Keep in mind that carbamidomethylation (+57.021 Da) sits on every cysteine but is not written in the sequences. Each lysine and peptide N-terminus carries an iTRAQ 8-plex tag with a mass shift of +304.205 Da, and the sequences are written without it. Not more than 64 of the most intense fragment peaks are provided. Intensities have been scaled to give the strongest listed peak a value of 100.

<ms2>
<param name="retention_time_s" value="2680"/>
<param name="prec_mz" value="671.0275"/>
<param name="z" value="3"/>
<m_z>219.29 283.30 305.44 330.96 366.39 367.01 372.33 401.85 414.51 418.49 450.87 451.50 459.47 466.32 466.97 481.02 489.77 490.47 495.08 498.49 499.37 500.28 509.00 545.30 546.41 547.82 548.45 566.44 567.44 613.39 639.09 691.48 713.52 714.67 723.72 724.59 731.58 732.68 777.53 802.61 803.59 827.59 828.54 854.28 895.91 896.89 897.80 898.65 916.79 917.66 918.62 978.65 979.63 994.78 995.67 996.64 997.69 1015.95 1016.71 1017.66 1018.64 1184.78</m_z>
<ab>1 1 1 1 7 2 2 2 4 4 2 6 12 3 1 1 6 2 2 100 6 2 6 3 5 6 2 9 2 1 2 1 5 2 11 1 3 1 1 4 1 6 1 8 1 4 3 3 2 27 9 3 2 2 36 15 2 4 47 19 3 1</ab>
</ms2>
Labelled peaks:
mz,ion
451.50,y1 +K
566.44,y2 +D
827.59,y4 +NM[Oxidation]
414.51,y4²⁺
898.65,y5 +A
995.67,y6 +P
498.49,y6²⁺
418.49,b1 +L
546.41,b2 +Q
731.58,b4 +NA
802.61,b5 +A
917.66,b6 +D
459.47,b6²⁺
1016.71,b7 +V
509.00,b7²⁺
1184.78,b9 +PA
723.72,b11²⁺ +NM[Oxidation]
978.65,y6-NH3
567.44,y2+i
732.68,b4+i
803.59,b5+i
828.54,y4+i
918.62,b6+i
979.63,y6-NH3+i
996.64,y6+i
1017.66,b7+i
Call: LQNAADVPANM[Oxidation]DK 99%
Modifications: oxidation on M11
Molecular formula: C71[13C]14H143N23[15N]2O28S
Error: -2.9 ppm
Explained intensity: 77%
Bond coverage: 10 of 12
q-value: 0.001
From protein: Cytosolic purine 5'-nucleotidase (Nt5c2, D3ZMY7)
Precursor neutral mass: 2010.061 Da

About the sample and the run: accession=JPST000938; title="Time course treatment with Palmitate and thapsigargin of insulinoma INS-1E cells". Species: Rattus rattus. Proteolytic enzyme: trypsin. The instrument was LTQ Orbitrap Velos, and the fragmentation method was CID. Expect fragment mass errors of up to 0.5 m/z.